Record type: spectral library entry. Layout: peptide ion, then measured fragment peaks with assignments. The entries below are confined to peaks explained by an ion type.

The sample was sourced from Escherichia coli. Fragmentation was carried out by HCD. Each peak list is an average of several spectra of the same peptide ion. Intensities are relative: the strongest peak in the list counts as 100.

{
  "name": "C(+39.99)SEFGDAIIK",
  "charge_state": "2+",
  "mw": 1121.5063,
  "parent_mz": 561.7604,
  "msms": [[84.045,15.0,"immonium E-H2O"],[84.081,18.2,"immonium K-NH3"],[86.097,57.6,"immonium L/I"],[102.055,38.0,"immonium E"],[120.081,100.0,"immonium F"],[129.102,20.3,"y1-H2O"],[130.087,17.3,"y1-NH3"],[147.113,35.0,"y1"],[203.049,15.6,"a2"],[213.033,9.0,"b2-H2O"],[231.044,10.3,"b2"],[244.093,11.7,"int GDA"],[260.197,29.8,"y2"],[320.125,8.2,"int FGD"],[342.076,19.8,"b3-H2O"],[357.177,17.2,"int GDAI"],[360.086,12.8,"b3"],[373.281,5.2,"y3"],[391.161,8.2,"int FGDA"],[444.318,12.8,"y4"],[559.345,6.8,"y5"],[616.367,54.0,"y6"],[763.435,23.0,"y7"]]
}
Match confidence: 0.99